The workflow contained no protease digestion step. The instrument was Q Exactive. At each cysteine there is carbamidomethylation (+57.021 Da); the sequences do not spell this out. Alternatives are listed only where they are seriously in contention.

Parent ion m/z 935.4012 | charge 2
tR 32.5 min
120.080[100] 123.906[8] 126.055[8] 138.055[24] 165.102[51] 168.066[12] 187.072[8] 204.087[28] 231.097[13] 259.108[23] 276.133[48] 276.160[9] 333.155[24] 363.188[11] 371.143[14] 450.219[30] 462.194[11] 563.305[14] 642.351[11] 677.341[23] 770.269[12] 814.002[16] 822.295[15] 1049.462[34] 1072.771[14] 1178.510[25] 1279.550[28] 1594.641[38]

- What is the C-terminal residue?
  Lysine, written K.

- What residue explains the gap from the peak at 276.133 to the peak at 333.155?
  The difference is 57.022, which corresponds to glycine (G), residue mass 57.021.

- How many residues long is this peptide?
  16 amino acid residues.

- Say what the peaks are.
  276.160 y2, 363.188 y3, 450.219 y4, 563.305 y5, 677.341 y6, 1049.462 y9, 1178.510 y10, 1279.550 y11, 276.133 b2, 333.155 b3, 462.194 b4, 1594.641 b14, 259.108 b2-NH3, 187.072 int. GE, 231.097 int. ET, 120.080 immonium F

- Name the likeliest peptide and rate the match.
  - FQGEETENEENLSSEK	0.99

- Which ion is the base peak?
  The identity of the m/z 120.080 peak is immonium F: the immonium ion of phenylalanine.